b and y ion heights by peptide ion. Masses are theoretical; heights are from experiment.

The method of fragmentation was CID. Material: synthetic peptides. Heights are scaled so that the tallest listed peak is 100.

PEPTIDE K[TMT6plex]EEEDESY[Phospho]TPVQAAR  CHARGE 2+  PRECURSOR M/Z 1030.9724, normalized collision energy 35
mz 1886.8258 abund 5 "b14"
mz 1815.7887 abund 1 "b13"
mz 1744.7516 abund 4 "b12"
mz 1616.6930 abund 11 "b11"
mz 1574.6370 abund 4 "y13"
mz 1445.5945 abund 5 "y12"
mz 1420.5719 abund 14 "b9"
mz 1319.5242 abund 7 "b8"
mz 1316.5519 abund 9 "y11"
mz 1201.5249 abund 9 "y10"
mz 1076.4945 abund 6 "b7"
mz 1072.4823 abund 21 "y9"
mz 989.4625 abund 41 "b6"
mz 985.4503 abund 19 "y8"
mz 943.9166 abund 14 "b14++"
mz 908.3980 abund 14 "b13++"
mz 872.8795 abund 6 "b12++"
mz 860.4199 abund 100 "b5"
mz 808.8502 abund 4 "b11++"
mz 787.8221 abund 4 "y13++"
mz 759.3159 abund 2 "b10++"
mz 745.3929 abund 18 "b4"
mz 742.4206 abund 13 "y7"
mz 723.3008 abund 1 "y12++"
mz 710.7896 abund 6 "b9++"
mz 660.2657 abund 1 "b8++"
mz 658.7795 abund 3 "y11++"
mz 641.3729 abund 35 "y6"
mz 616.3503 abund 11 "b3"
mz 601.2661 abund 3 "y10++"
mz 538.7509 abund 1 "b7++"
mz 487.3078 abund 23 "b2"
mz 445.2518 abund 16 "y4"
mz 317.1932 abund 3 "y3"

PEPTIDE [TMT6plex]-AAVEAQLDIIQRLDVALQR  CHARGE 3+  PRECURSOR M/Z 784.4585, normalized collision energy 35
mz 1253.7302 abund 2 "b10"
mz 1140.6462 abund 5 "b9"
mz 1098.6378 abund 28 "y9"
mz 1089.1282 abund 17 "b18++"
mz 1027.5621 abund 41 "b8"
mz 1026.0840 abund 26 "y18++"
mz 1025.0989 abund 11 "b17++"
mz 990.5655 abund 7 "y17++"
mz 970.5792 abund 2 "y8"
mz 968.5569 abund 17 "b16++"
mz 941.0312 abund 7 "y16++"
mz 933.0383 abund 12 "b15++"
mz 912.5352 abund 4 "b7"
mz 883.5042 abund 63 "b14++"
mz 876.5099 abund 16 "y15++"
mz 840.9914 abund 3 "y14++"
mz 825.9907 abund 4 "b13++"
mz 814.4781 abund 5 "y7"
mz 799.4511 abund 7 "b6"
mz 769.4486 abund 6 "b12++"
mz 720.4201 abund 4 "y12++"
mz 701.3940 abund 4 "y6"
mz 671.3926 abund 9 "b5"
mz 662.9066 abund 100 "y11++"
mz 606.3646 abund 4 "y10++"
mz 600.3555 abund 15 "b4"
mz 586.3671 abund 45 "y5"
mz 487.2987 abund 4 "y4"
mz 485.7932 abund 2 "y8++"
mz 471.3128 abund 6 "b3"
mz 416.2616 abund 1 "y3"
mz 372.2444 abund 6 "b2"
mz 301.2073 abund 3 "b1"

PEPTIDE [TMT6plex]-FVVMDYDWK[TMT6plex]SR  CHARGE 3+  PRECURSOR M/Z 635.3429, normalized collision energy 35
mz 1099.5332 abund 13 "b7"
mz 865.4548 abund 6 "b10++"
mz 821.4429 abund 47 "b5"
mz 805.4882 abund 2 "y4"
mz 764.3950 abund 9 "y10++"
mz 714.8608 abund 4 "y9++"
mz 706.4160 abund 3 "b4"
mz 665.3266 abund 2 "y8++"
mz 619.4089 abund 2 "y3"
mz 599.8063 abund 1 "y7++"
mz 575.3754 abund 6 "b3"
mz 542.2928 abund 100 "y6++"
mz 476.3070 abund 4 "b2"
mz 460.7612 abund 1 "y5++"
mz 403.2477 abund 45 "y4++"
mz 377.2386 abund 4 "b1"

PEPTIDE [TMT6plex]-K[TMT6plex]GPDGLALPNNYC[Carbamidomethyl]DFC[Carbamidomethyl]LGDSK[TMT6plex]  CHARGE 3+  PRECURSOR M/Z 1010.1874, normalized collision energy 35
mz 1931.8829 abund 2 "y14"
mz 1818.7988 abund 36 "y13"
mz 1721.7461 abund 3 "y12"
mz 1698.9579 abund 3 "b12"
mz 1607.7031 abund 5 "y11"
mz 1535.8947 abund 4 "b11"
mz 1493.6603 abund 11 "y10"
mz 1421.8517 abund 4 "b10"
mz 1330.5969 abund 29 "y9"
mz 1327.1432 abund 5 "b20++"
mz 1283.6272 abund 64 "b19++"
mz 1226.1136 abund 13 "b18++"
mz 1221.5670 abund 7 "y20++"
mz 1210.7560 abund 97 "b8"
mz 1197.6029 abund 31 "b17++"
mz 1170.5663 abund 25 "y8"
mz 1141.0609 abund 26 "b16++"
mz 1097.6719 abund 29 "b7"
mz 1087.0164 abund 3 "y17++"
mz 1061.0457 abund 19 "b15++"
mz 1058.5057 abund 1 "y16++"
mz 1055.5393 abund 41 "y7"
mz 1026.6348 abund 12 "b6"
mz 1001.9636 abund 1 "y15++"
mz 987.5114 abund 65 "b14++"
mz 966.4451 abund 20 "y14++"
mz 929.9979 abund 18 "b13++"
mz 913.5507 abund 3 "b5"
mz 909.9031 abund 68 "y13++"
mz 908.4709 abund 29 "y6"
mz 861.3766 abund 2 "y12++"
mz 856.5293 abund 31 "b4"
mz 849.9826 abund 34 "b12++"
mz 804.3552 abund 2 "y11++"
mz 768.4509 abund 18 "b11++"
mz 748.4402 abund 26 "y5"
mz 747.3337 abund 6 "y10++"
mz 711.4294 abund 12 "b10++"
mz 665.8021 abund 1 "y9++"
mz 654.4080 abund 4 "b9++"
mz 644.4496 abund 2 "b2"
mz 635.3562 abund 40 "y4"
mz 605.8817 abund 72 "b8++"
mz 587.4281 abund 9 "b1"
mz 585.7867 abund 2 "y8++"
mz 578.3347 abund 8 "y3"
mz 549.3396 abund 67 "b7++"
mz 513.8210 abund 23 "b6++"
mz 463.3078 abund 49 "y2"
mz 457.2790 abund 13 "b5++"
mz 428.7683 abund 100 "b4++"
mz 376.2757 abund 6 "y1"
mz 322.7284 abund 1 "b2++"